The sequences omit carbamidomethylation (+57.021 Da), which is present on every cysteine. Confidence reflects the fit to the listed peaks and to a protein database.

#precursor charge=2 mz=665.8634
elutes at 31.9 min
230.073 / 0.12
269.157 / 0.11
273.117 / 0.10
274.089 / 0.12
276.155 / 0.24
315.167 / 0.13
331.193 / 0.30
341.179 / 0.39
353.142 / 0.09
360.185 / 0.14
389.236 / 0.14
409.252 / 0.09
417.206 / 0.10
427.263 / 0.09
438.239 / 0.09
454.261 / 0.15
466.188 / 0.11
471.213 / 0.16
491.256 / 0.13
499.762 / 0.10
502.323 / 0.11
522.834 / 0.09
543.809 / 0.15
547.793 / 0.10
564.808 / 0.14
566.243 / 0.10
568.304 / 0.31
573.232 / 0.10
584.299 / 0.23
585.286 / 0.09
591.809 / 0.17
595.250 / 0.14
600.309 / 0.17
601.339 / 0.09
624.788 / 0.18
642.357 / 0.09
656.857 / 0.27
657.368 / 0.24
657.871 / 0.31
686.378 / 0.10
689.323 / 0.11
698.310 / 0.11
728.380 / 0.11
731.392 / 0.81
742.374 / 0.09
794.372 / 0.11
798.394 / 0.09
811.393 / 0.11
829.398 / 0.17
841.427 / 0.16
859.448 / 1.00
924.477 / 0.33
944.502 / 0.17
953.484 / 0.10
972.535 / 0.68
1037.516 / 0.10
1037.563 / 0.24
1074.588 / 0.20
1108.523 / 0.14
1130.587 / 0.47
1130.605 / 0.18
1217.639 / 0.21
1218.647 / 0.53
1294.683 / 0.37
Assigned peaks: 276.155 (y2), 389.236 (y3), 502.323 (y4), 731.392 (y6), 859.448 (y7), 972.535 (y8), 1130.605 (y10), 1217.639 (y11), 829.398 (b8), 341.179 (b4-H2O), 454.261 (b5-H2O), 811.393 (b8-H2O), 924.477 (b9-H2O), 1037.563 (b10-H2O), 656.857 (precursor-H2O²⁺)
Interpretation: LSGTIQNDILKE
Match confidence: firm
Alternative assignments: n/a
Elemental formula: C57H99N15O21; Precursor error: -1.3 ppm; Explained intensity: 40%; Bonds covered: 8 of 11; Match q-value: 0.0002; From protein: Methylmalonyl-CoA mutase (CCNA_02459, A0A0H3C9U4); Residues: 180-191; Taxon: Caulobacter vibrioides; Observed mass: 1329.712 Da; Termini: one end was not made by the enzyme; Stretches of unproven order: G3-T4, N7-D8, K11-E12

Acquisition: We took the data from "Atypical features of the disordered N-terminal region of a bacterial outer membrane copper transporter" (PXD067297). The sample material stems from Caulobacter vibrioides NA1000. Experimental condition: strain: NA1000; medium: PYE. Digest: trypsin. Spectra were acquired on timsTOF Pro.